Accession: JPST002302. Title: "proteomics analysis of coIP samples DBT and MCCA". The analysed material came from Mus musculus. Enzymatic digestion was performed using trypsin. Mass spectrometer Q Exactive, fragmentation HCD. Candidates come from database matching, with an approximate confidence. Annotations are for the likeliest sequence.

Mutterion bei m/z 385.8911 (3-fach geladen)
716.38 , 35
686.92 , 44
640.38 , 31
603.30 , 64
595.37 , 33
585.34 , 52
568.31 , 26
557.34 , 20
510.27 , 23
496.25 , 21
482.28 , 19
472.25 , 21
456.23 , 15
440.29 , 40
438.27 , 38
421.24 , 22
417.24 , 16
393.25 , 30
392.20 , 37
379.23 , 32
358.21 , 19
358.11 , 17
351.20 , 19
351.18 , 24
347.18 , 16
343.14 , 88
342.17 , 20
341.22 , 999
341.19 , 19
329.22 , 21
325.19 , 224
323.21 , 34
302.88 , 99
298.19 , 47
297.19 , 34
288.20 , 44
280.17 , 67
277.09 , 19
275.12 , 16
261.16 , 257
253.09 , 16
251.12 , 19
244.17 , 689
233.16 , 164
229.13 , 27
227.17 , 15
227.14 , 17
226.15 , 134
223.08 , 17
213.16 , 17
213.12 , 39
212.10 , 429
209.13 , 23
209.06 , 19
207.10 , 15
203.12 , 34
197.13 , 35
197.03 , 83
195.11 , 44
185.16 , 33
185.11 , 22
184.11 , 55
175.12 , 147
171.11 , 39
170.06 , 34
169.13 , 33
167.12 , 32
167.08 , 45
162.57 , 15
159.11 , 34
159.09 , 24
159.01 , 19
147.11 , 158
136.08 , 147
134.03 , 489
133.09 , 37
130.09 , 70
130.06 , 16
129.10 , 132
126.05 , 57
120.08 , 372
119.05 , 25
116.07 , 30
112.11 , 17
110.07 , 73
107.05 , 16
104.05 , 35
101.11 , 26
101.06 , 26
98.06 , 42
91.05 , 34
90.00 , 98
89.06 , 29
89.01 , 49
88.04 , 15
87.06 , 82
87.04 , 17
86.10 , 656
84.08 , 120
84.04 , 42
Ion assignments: 147.11 (y1 +K); 244.17 (y2 +P); 341.22 (y3 +P); 171.11 (y3(2+)); 440.29 (y4 +V); 261.16 (b2 +LF); 392.20 (b3 +M); 603.30 (b5 +PN); 716.38 (b6 +L); 129.10 (y1-H2O); 130.09 (y1-NH3); 226.15 (y2-H2O); 227.14 (y2-NH3); 323.21 (y3-H2O); 233.16 (a2); 167.12 (internal PP-CO); 169.13 (internal VP-CO); 184.11 (internal PN-CO); 185.16 (internal LV-CO); 195.11 (internal PP); 197.13 (internal VP); 212.10 (internal PN); 213.16 (internal LV); 325.19 (internal PNL); 343.14 (internal MPN); 456.23 (internal MPNL); 84.08 (K-NH3 immonium); 86.10 (L/I immonium); 87.06 (N immonium); 101.11 (K immonium); 104.05 (M immonium); 120.08 (F immonium)
Call: LFMPNLVPPK
How sure: 0.99
PTMs: none
Formula: C56H90N12O12S
Error: -0.6 ppm
Cleavages seen: 7 of 9
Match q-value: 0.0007
Measured neutral mass: 1154.651 Da
Order not fixed by the main ion series: L1-F2, P4-N5